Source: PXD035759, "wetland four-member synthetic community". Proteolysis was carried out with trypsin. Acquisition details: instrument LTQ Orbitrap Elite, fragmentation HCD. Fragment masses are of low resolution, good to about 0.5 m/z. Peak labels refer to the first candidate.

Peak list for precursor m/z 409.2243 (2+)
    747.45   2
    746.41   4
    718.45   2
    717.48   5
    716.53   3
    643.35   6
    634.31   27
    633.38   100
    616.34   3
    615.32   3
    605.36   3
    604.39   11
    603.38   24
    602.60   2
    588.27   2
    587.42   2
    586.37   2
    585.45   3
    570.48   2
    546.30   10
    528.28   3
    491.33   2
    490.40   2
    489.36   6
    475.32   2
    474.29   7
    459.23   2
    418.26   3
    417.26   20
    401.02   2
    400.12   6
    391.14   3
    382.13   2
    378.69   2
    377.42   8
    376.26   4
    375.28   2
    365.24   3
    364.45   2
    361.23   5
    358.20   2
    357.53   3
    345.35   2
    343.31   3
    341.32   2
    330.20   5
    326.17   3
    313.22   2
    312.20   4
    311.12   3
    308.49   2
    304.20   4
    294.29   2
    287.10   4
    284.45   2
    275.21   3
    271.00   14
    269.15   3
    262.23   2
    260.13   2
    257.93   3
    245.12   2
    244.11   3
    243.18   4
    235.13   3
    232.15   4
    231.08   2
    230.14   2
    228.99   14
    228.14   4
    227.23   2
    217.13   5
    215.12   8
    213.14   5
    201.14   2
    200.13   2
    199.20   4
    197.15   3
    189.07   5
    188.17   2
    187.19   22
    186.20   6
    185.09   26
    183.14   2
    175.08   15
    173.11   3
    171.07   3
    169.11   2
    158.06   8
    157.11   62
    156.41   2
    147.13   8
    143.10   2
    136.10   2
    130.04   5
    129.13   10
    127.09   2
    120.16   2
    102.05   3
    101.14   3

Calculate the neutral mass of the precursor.
816.434 Da [(m/z − 1.00728) × 2].

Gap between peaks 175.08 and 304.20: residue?
Subtraction gives 129.12, which matches the residue mass of glutamate (E) (129.04).

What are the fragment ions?
y1 at 175.08 | y2 at 304.20 | y3 at 417.26 | y4 at 546.30 | y5 at 633.38 | y6 at 746.41 | b2 at 185.09 | b6 at 643.35 | y4-H2O at 528.28 | a2 at 157.11 | y3 13C at 418.26 | y5 13C at 634.31 | y6 13C at 747.45

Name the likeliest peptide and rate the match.
ALSELER - 0.99

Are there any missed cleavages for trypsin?
There are none.

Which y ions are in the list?
y1, y2, y3, y4, y5 and y6.

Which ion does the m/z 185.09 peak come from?
At m/z 185.09 the ion is b2, which denotes the first 2 residues (AL), charge 1+.

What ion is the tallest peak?
m/z 633.38 = y5; the last 5 residues (SELER), charge 1+.